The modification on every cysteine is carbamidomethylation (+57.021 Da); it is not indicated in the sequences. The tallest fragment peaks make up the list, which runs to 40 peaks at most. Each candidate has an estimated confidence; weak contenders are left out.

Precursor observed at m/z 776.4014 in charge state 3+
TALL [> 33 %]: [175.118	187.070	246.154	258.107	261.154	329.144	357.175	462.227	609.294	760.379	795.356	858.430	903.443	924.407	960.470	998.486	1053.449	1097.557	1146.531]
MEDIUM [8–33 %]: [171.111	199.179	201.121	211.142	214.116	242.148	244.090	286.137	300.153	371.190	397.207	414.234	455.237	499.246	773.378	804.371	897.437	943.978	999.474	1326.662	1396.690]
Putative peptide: AAADLGIATFADIVTHADALENK, 0.90
PTMs: none; Molecular formula: C102H163N27O35; Monoisotopic mass: 2326.1805 Da; Error: +0.8 ppm; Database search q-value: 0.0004; Neutral mass: 2326.182 Da; Residues whose order the peaks leave open: L5-G6, A8-F10, A11-I13, A17-E21, N22-K23
Fragment ions: 261.15 [y2], 760.38 [y7], 897.44 [y8], 998.49 [y9], 1097.56 [y10], 1396.69 [y13], 858.43 [y16++], 214.12 [b3], 329.14 [b4], 499.25 [b6], 242.15 [internal GIA], 258.11 [internal AAD], 286.14 [internal DLG], 300.15 [internal ADL], 357.18 [internal LEN], 371.19 [internal AADL]
Likely also present: AFVHWYVGEGMEEGEFSEAR/3 at m/z 777.34, with 175.12 [y1], 246.15 [y2], 455.24 [b4], 462.23 [y4], 609.29 [y5], 795.36 [y7], 903.44 [b7], 924.41 [y8], 960.47 [b8], 1053.45 [y9], 1146.53 [b10]

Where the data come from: The proteins had been digested by trypsin. Acquired on Q Exactive.